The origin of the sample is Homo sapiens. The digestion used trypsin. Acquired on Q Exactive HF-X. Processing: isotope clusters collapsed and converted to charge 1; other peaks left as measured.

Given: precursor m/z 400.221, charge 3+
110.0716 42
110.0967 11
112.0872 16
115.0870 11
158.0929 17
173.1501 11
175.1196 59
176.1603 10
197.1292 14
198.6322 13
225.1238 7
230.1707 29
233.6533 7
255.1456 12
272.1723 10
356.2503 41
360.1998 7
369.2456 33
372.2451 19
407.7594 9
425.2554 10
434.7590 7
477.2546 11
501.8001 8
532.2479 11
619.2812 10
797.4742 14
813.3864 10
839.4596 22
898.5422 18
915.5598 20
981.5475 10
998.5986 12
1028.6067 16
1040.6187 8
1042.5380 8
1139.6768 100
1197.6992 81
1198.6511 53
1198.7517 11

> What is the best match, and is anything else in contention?
[TMT6plex]-RPPSGDNAR
Confidence: 99%
Alternatives: none

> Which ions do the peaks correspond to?
175.1196: y1, 360.1998: y3, 532.2479: y5, 619.2812: y6, 813.3864: y8, 839.4596: b6, 477.2546: b7++, 158.0929: y1-NH3, 233.6533: b2-NH3++, 1198.6511: precursor, 112.0872: immonium R-NH3, 230.1707: intact tag